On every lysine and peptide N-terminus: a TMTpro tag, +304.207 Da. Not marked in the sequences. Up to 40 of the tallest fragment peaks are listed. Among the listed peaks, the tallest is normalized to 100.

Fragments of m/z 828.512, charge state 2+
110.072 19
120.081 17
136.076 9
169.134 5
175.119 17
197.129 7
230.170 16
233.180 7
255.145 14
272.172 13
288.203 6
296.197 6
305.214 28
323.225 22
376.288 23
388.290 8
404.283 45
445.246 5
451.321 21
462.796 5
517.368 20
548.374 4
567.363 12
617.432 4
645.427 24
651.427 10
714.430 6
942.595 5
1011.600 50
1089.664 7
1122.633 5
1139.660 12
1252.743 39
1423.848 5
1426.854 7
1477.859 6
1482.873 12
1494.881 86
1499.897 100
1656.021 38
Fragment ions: imm. F 120.081, internal-PV-CO 169.134, y1 175.119, internal-PV 197.129, y2-NH3 255.145, y2 272.172, internal-PVV 296.197, whole tag 305.214, a1 376.288, b1 404.283, internal-PTVF 445.246, b2 517.368, y5 567.363, a3 617.432, b3 645.427, y6 714.430, b6 942.595, y9 1011.600, b7 1089.664, y10-NH3 1122.633, y10 1139.660, y11 1252.743, parent 1656.021
Top candidate: VLQPTVFPVVPR (prob. 99%)
Elemental formula: C73[13C]7H131N17[15N]2O18
Bonds covered: 7 of 11
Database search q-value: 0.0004
Neutral mass: 1655.009 Da
Order not shown by the fragments: P4-V6, P8-V10

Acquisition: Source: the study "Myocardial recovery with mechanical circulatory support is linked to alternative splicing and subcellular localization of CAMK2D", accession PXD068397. The origin of the sample is Homo sapiens. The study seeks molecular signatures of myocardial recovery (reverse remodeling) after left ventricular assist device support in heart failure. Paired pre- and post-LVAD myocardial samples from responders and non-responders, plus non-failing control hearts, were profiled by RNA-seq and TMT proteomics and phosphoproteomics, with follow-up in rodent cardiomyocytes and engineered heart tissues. Cleavage enzyme: trypsin. Which instrument? Q Exactive HF-X. Multiply charged fragments may be listed at their singly charged m/z, since the data were charge-deconvoluted.